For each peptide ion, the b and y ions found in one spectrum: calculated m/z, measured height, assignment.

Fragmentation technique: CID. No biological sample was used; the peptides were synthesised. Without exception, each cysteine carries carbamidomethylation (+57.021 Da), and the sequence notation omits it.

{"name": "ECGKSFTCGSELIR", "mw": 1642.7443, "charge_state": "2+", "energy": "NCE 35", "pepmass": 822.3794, "mz": [288.203,290.081,347.102,401.287,417.711,475.197,514.202,530.330,557.718,562.229,617.362,622.240,649.332,674.383,677.843,678.782,709.297,757.858,810.345,834.414,935.461,970.376,1027.397,1082.530,1114.429,1169.562,1243.472,1297.657,1354.678,1356.556,1469.640], "int": [200,400,200,900,100,300,100,500,100,400,600,200,1000,2600,2700,200,800,2500,300,2800,4899,300,200,4399,200,9999,500,100,1200,200,700], "assignment": ["y2","b2","b3","y3","y7 2+","b4","b9 2+","y4","b10 2+","b5","y5","b11 2+","y11 2+","y6","y12 2+","b12 2+","b6","y13 2+","b7","y7","y8","b8","b9","y9","b10","y10","b11","y11","y12","b12","b13"]}

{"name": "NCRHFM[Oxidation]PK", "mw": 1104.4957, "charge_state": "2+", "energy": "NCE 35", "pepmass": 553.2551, "mz": [244.166,275.081,284.624,338.168,358.158,391.201,416.218,431.182,480.202,496.234,538.269,568.241,675.328,715.309,831.429,862.345,959.397,991.460], "int": [4599,400,400,400,700,1400,1100,3999,1100,1500,3999,1200,900,3000,500,9999,1600,100], "assignment": ["y2","b2","b4 2+","y5 2+","b5 2+","y3","y6 2+","b3","b7 2+","y7 2+","y4","b4","y5","b5","y6","b6","b7","y7"]}

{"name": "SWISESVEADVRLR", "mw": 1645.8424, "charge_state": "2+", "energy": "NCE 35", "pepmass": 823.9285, "mz": [274.119,387.203,429.743,444.304,474.235,479.277,522.793,543.373,587.315,603.277,630.831,658.399,680.331,687.373,690.309,729.437,736.873,780.412,789.378,858.479,918.420,957.548,989.457,1044.580,1104.484,1173.622,1203.553,1260.654,1359.654,1373.738,1472.738], "int": [1999,2666,666,1000,1000,666,3999,9999,666,1333,1666,3667,1000,1666,1333,3667,1999,3667,3000,1333,666,666,2666,1000,1999,666,666,1000,666,333,1999], "assignment": ["b2","b3","y7 2+","y3","b4","y8 2+","y9 2+","y4","y10 2+","b5","y11 2+","y5","b12 2+","y12 2+","b6","y6","b13 2+","y13 2+","b7","y7","b8","y8","b9","y9","b10","y10","b11","y11","b12","y12","b13"]}

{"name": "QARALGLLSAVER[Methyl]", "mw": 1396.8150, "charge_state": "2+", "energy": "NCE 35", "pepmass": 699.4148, "mz": [200.103,299.177,318.177,344.703,356.204,401.245,412.261,417.246,427.241,429.756,455.777,486.298,488.283,491.296,521.816,540.325,575.315,597.347,599.867,605.351,635.385,688.399,710.431,801.483,823.515,858.504,910.547,971.588,981.584,1042.625,1080.652,1198.727,1209.695,1269.764], "int": [100,200,500,400,1300,600,800,700,800,600,600,1999,1100,600,200,1700,4299,1200,5200,1100,2900,4499,1400,2300,1800,8100,1100,2900,2300,5400,3899,200,9999,300], "assignment": ["b2","b6 2+","y2","y6 2+","b3","y7 2+","b8 2+","y3","b4","y8 2+","b9 2+","y9 2+","y4","b10 2+","y10 2+","b5","y5","b6","y11 2+","b12 2+","y12 2+","y6","b7","y7","b8","y8","b9","y9","b10","y10","b11","y11","b12","y12"]}